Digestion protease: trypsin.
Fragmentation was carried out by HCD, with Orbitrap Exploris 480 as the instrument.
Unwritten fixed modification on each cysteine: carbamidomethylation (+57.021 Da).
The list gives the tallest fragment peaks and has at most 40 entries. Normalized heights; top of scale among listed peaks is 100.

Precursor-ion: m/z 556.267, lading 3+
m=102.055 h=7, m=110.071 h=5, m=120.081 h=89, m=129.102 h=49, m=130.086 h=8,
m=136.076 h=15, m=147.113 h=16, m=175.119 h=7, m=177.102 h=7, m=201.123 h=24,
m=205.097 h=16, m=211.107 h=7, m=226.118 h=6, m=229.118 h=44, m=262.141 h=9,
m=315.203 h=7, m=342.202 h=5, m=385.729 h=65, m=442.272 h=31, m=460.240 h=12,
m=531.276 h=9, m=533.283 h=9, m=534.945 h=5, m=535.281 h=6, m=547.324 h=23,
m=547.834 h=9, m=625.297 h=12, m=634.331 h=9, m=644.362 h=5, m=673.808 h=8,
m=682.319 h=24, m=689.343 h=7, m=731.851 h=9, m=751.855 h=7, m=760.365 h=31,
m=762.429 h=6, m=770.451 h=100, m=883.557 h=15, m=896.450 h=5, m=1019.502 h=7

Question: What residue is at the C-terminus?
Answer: K (lysine).

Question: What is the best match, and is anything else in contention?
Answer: FGVNTEDSKEANIDK (very high, 99%)

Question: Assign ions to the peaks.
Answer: y1+ (147.113), y2+ (262.141), y6+ (689.343), y9+ (1019.502), y11++ (625.297), y12++ (682.319), y13++ (731.851), y14++ (760.365), b2+ (205.097), y1-H2O+ (129.102), y1-NH3+ (130.086), y12-NH3++ (673.808), a2+ (177.102), E immonium (102.055), F immonium (120.081)

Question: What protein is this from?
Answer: DNA gyrase subunit B (gyrB, A0A3E4KPK4, Bacteroides intestinalis), residues 490 to 504.

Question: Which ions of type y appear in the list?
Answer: y1, y2, y6, y9, y11, y12, y13 and y14.